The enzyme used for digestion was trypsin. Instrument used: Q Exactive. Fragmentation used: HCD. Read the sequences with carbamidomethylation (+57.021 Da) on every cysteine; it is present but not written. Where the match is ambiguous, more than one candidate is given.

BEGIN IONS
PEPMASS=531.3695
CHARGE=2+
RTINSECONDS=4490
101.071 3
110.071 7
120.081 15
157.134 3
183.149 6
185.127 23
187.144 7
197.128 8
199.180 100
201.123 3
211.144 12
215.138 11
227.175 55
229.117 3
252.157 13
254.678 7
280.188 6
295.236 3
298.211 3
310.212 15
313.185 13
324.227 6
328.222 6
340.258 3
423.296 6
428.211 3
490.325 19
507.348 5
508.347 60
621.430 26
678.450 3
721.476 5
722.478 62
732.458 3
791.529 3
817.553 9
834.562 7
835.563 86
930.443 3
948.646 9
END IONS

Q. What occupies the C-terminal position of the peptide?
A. R, arginine.

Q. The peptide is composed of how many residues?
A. Number of residues: 9.

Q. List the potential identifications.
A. {"LLLTLPLLR[Label:13C(6)15N(4)]": "near certain"}

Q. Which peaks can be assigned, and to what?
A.
183.149  internal LP-CO
185.127  y1
187.144  internal LT-CO
197.128  internal LT-H2O
199.180  a2
211.144  internal LP
215.138  internal LT
227.175  b2
254.678  y4++
298.211  y2
310.212  internal LLT-H2O
324.227  internal LPL
328.222  internal LLT
340.258  b3
423.296  b4-H2O
508.347  y4
621.430  y5
722.478  y6
817.553  y7-H2O
835.563  y7
948.646  y8

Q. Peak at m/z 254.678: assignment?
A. At m/z 254.678 the ion is y4++, which denotes the last 4 residues (PLLR), charge 2+.

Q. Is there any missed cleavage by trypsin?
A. The peptide contains none.

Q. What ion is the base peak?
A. The peak at m/z 199.180 is the ion a2, which here means the first 2 residues (LL), charge 1+, minus CO.